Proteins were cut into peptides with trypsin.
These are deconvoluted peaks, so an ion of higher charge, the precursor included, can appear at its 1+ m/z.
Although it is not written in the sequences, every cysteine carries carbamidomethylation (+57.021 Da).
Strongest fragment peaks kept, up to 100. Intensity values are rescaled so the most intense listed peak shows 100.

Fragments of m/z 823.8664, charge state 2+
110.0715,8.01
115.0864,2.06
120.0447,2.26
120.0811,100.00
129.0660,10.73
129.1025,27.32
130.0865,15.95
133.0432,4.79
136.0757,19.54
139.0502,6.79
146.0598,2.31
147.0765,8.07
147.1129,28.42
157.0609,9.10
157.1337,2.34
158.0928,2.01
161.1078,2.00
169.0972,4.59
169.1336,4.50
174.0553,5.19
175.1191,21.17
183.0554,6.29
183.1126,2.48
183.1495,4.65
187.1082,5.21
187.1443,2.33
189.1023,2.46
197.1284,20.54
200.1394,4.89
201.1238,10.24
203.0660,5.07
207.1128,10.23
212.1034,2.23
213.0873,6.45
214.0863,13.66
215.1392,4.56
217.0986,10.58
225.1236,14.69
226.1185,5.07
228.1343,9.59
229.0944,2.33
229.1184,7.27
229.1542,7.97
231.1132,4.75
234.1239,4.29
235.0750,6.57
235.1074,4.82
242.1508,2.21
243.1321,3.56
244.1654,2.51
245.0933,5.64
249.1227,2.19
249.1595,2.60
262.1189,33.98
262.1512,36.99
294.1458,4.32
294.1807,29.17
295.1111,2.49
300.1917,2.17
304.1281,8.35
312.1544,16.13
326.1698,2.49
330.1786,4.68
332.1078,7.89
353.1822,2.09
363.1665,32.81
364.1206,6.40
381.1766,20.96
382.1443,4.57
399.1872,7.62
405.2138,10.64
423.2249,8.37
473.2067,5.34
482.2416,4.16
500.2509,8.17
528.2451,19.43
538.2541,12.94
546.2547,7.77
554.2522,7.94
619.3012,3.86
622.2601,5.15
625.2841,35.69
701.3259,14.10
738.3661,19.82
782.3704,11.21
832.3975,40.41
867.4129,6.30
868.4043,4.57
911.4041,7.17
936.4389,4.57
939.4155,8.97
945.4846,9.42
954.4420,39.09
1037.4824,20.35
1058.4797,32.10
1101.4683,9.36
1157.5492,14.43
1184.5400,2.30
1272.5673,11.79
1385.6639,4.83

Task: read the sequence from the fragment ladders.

The 2+ precursor ion, m/z 823.8664, has neutral mass 1645.718 Da.

y ladder from the C-terminus, baseline water + proton = 19.018:
y1 147.1129: +128.0951 = K
y2 294.1807: +147.0678 = F
y3 423.2249: +129.0442 = E
y4 538.2541: +115.0292 = D
y5 625.2841: +87.0300 = S
y6 738.3661: +113.0820 = L/I
y7 867.4129: +129.0468 = E
y8 954.4420: +87.0291 = S
y9 1101.4683: +147.0263 = M(+15.99)
From the final y ion to the full peptide (MH+): 545.26 = a gap, not read here

Reading the b ions from the N-terminus, with a proton (1.007) as the start:
b(n) 225.1236: +224.1163 = a gap, not read here
b(n) 312.1544: +87.0308 = S
b(n) 399.1872: +87.0328 = S
b(n) 546.2547: +147.0675 = F

Reading, N- to C-terminus: {224.1163}SSFM(+15.99)SELSDEFK (unresolved stretches are given as masses). L stands for leucine or isoleucine, which have the same mass.

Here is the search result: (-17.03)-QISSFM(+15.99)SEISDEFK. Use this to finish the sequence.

224.1163 = (-17.03)-QI (calculated 224.116)
Its calculated mass is 1645.718 Da, and the precursor gives 1645.718.

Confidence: confident
Annotated peaks:
  147.1129 y1
  294.1807 y2
  423.2249 y3
  538.2541 y4
  625.2841 y5
  738.3661 y6
  867.4129 y7
  954.4420 y8
  1101.4683 y9
  225.1236 b2
  312.1544 b3
  399.1872 b4
  546.2547 b5
  129.1025 y1-H2O
  130.0865 y1-NH3
  405.2138 y3-H2O
  936.4389 y8-H2O
  1037.4824 y9-CH4SO
  1184.5400 y10-CH4SO
  207.1128 b2-H2O
  294.1458 b3-H2O
  381.1766 b4-H2O
  528.2451 b5-H2O
  197.1284 a2
  183.1126 int. IS-H2O
  201.1238 int. IS
  203.0660 int. SD
  215.1392 int. EI-CO
  217.0986 int. SF-H2O
  235.0750 int. M(+15.99)S
  235.1074 int. SF
  243.1321 int. EI
  295.1111 int. FM(+15.99)
  332.1078 int. SDE
  364.1206 int. M(+15.99)SE
  382.1443 int. SFM(+15.99)
  120.0811 F immonium